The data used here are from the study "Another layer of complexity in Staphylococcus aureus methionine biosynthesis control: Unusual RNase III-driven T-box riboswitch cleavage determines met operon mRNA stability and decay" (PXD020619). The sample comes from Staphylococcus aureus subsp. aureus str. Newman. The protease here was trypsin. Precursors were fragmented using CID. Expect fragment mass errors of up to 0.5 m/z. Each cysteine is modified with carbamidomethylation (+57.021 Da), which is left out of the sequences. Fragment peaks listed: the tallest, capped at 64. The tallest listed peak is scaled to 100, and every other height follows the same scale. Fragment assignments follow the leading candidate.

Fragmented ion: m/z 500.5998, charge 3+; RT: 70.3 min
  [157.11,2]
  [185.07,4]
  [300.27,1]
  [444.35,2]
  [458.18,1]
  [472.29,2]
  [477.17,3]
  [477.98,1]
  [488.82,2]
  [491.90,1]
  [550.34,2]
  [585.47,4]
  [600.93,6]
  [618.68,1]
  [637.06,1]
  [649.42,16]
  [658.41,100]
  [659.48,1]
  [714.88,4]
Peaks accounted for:
mz,ion
472.29,y4
585.47,y5 +L
550.34,y9++
600.93,y10++ +T
658.41,y11++ +D
714.88,y12++ +L
477.17,y12+++
185.07,b2 +AL
649.42,y11-H2O++
157.11,a2
Proposed peptides:
  ALDTTHYILTESK(+8.01) (confidence 0.99)
Modified residues: a heavy SILAC label on K13
Elemental formula: C60[13C]6H106N14[15N]2O23
Matched intensity: 92%
Backbone bonds with an ion: 6 of 12
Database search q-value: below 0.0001
Protein match: 2,3-bisphosphoglycerate-dependent phosphoglycerate mutase (gpmA, A6QJQ5)
Location: 61-73
Organism: Staphylococcus aureus
Neutral mass: 1498.778 Da
Order not shown by the fragments: T5-I8, T10-K13